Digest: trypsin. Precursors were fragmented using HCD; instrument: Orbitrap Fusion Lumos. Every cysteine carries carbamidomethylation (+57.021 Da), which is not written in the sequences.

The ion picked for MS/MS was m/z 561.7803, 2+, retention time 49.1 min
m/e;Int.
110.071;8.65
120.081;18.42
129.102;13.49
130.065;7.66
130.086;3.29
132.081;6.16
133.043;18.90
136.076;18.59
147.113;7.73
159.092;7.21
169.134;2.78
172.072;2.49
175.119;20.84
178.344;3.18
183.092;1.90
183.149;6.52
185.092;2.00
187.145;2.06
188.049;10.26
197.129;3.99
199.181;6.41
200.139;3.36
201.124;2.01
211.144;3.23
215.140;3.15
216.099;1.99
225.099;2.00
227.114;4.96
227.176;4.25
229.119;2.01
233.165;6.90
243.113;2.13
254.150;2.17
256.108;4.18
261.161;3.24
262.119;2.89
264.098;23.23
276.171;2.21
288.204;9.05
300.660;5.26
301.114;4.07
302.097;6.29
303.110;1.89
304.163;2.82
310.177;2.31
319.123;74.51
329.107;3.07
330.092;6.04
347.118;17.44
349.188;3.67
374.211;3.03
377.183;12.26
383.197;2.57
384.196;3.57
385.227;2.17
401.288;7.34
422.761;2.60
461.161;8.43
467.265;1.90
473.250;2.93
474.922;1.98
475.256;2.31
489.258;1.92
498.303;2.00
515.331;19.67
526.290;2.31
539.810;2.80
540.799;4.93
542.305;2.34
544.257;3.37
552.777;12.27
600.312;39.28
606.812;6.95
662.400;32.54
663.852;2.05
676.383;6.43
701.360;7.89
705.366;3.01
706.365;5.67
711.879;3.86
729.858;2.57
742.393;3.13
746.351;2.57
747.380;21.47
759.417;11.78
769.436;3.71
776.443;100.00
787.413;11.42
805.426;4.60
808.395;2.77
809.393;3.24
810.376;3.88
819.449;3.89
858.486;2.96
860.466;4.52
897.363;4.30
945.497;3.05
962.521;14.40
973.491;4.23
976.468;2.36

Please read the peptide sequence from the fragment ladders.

The 2+ precursor ion, m/z 561.7803, has neutral mass 1121.546 Da.

Reading from the C-terminal end, the y series starts at water plus a proton (19.018):
y1 175.119: +156.101 = R
y2 288.204: +113.085 = L/I
y3 401.288: +113.084 = L/I
y4 515.331: +114.043 = N
y5 662.400: +147.069 = F
y6 776.443: +114.043 = N
y7 962.521: +186.078 = W
From: last y ion; to: whole peptide (MH+); difference: 160.03 = C(+57.02)

b ladder, read from the N-terminal end, beginning with a proton (1.007):
b2 347.118: +346.111 = a gap (could be C(+57.02) + W, in either order)
b3 461.161: +114.043 = N

The peptide assignment is CWNFNLIR, for which the calculated mass is 1121.544 Da. These steps cannot tell L from I.

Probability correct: 0.99
Assignments:
776.44	y6
319.12	a2
662.40	y5
175.12	y1
515.33	y4
133.04	a1
120.08	immonium F
347.12	b2
962.52	y7
552.78	p-H2O^2+
759.42	y6-NH3
288.20	y2
461.16	b3
401.29	y3
159.09	immonium W
199.18	int. LI-CO
227.18	int. LI
329.11	b2-H2O
945.50	y7-NH3
473.25	y7-NH3^2+
262.12	int. NF
498.30	y4-NH3